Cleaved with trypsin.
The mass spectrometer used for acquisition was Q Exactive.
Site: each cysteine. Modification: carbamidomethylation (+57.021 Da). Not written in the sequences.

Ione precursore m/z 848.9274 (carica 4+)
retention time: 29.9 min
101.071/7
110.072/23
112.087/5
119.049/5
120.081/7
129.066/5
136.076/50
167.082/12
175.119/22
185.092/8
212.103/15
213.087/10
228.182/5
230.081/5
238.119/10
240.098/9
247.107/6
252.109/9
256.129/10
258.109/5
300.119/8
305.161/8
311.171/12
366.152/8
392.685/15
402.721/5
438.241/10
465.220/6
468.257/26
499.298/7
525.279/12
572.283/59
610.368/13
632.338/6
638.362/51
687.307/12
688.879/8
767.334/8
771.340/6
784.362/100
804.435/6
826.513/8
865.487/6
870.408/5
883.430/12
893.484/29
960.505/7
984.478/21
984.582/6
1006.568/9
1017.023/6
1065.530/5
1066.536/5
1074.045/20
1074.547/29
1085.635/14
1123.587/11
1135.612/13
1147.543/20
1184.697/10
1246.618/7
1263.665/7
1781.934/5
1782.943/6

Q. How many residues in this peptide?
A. The peptide has 29 residues.

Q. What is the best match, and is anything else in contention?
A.
  RVPDGLPSALEQLYLEHNNVYTVPDSYFR 0.99

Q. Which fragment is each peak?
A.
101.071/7 imm. Q
110.072/23 imm. H
112.087/5 imm. R-17
119.049/5 unknown
120.081/7 b2-17(2+)
129.066/5 unknown
136.076/50 imm. Y
167.082/12 internal-PS-18
175.119/22 y1
185.092/8 internal-PS
212.103/15 unknown
213.087/10 internal-PD
228.182/5 a2
230.081/5 unknown
238.119/10 internal-PSA-18
240.098/9 internal-EQ-18
247.107/6 unknown
252.109/9 internal-HN
256.129/10 internal-PSA
258.109/5 internal-EQ
300.119/8 internal-PDS
305.161/8 y2-17
311.171/12 b6-17(2+)
366.152/8 internal-HNN
392.685/15 y6(2+)
402.721/5 b8-18(2+)
438.241/10 b9-18(2+)
465.220/6 internal-HNNV
468.257/26 b4
499.298/7 unknown
525.279/12 b5
572.283/59 y4
610.368/13 a6
632.338/6 b12(2+)
638.362/51 b6
687.307/12 y5
688.879/8 b13(2+)
767.334/8 y6-17
771.340/6 unknown
784.362/100 y6
804.435/6 b8-18
826.513/8 unknown
865.487/6 a9
870.408/5 unknown
883.430/12 y7
893.484/29 b9
960.505/7 unknown
984.478/21 y8
984.582/6 unknown
1006.568/9 b10
1017.023/6 b18(2+)
1065.530/5 unknown
1066.536/5 unknown
1074.045/20 b19(2+)
1074.547/29 b19(2+) iso1
1085.635/14 unknown
1123.587/11 b20(2+)
1135.612/13 b11
1147.543/20 y9
1184.697/10 unknown
1246.618/7 y10
1263.665/7 b12
1781.934/5 b16
1782.943/6 b16 iso1

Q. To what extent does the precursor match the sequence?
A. Calculation gives m/z 848.9282, hence an error of -0.9 ppm.

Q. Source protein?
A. Fibromodulin (Fmod, P50608), residues 237 to 265.

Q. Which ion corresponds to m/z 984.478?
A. m/z 984.478 is assigned as y8, that is, the last 8 residues (TVPDSYFR), charge 1+.